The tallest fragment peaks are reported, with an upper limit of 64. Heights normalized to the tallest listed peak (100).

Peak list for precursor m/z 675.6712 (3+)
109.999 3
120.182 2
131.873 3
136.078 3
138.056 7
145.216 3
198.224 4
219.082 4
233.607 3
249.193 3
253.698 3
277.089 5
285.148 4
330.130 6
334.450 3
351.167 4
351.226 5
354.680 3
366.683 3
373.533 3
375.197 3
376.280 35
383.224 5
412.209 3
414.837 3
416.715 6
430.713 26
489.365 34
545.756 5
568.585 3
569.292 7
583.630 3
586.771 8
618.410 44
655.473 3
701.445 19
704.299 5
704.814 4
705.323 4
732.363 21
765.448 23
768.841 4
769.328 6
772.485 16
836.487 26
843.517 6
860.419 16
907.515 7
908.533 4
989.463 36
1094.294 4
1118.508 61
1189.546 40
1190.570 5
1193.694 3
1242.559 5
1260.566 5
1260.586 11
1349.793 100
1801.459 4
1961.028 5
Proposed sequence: [TMT6plex]-DHSYQEEAAM[Oxidation]ELK[TMT6plex] (confidence 99%)
Molecular formula: C81[13C]8H139N19[15N]2O30S
Monoisotopic mass: 2023.9927 Da
Mass error: -0.4 ppm
Matched intensity: 67%
Bonds covered: 10 of 12
Source protein: Myelin-oligodendrocyte glycoprotein (Mog, Q61885)
Taxon: Mus musculus
Order not fixed by the main ion series: D1-S3
Annotated peaks:
109.999 3 ?
120.182 2 ?
131.873 3 ?
136.078 3 immonium Y
138.056 7 ?
145.216 3 ?
198.224 4 ?
219.082 4 int. AM[Oxidation]
233.607 3 ?
249.193 3 ?
253.698 3 ?
277.089 5 int. M[Oxidation]E
285.148 4 b3 2+
330.130 6 ?
334.450 3 ?
351.167 4 ?
351.226 5 y4-CH4SO 2+
354.680 3 ?
366.683 3 b4 2+
373.533 3 ?
375.197 3 ?
376.280 35 y1
383.224 5 y4 2+
412.209 3 ?
414.837 3 ?
416.715 6 ?
430.713 26 b5 2+
489.365 34 y2
545.756 5 ?
568.585 3 ?
569.292 7 b3
583.630 3 ?
586.771 8 b8-NH3 2+
618.410 44 y3
655.473 3 ?
701.445 19 y4-CH4SO
704.299 5 ?
704.814 4 ?
705.323 4 ?
732.363 21 b4
765.448 23 y4
768.841 4 b11 2+
769.328 6 ?
772.485 16 y5-CH4SO
836.487 26 y5
843.517 6 y6-CH4SO
860.419 16 b5
907.515 7 y6
908.533 4 ?
989.463 36 b6
1094.294 4 ?
1118.508 61 b7
1189.546 40 b8
1190.570 5 ?
1193.694 3 ?
1242.559 5 b9-H2O
1260.566 5 b9
1260.586 11 ?
1349.793 100 ?
1801.459 4 ?
1961.028 5 ?

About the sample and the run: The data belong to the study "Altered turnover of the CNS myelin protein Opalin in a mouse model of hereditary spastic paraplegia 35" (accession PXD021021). Sample organism: Mus musculus. Recorded for this sample: material: brain myelin; mixed conditions: wild type and FA2H knockout at 6, 13 and 17 months. Peptides were produced with trypsin as the protease. For these measurements the instrument was LTQ Orbitrap Velos. Multiply charged fragments may be listed at their singly charged m/z, since the data were charge-deconvoluted.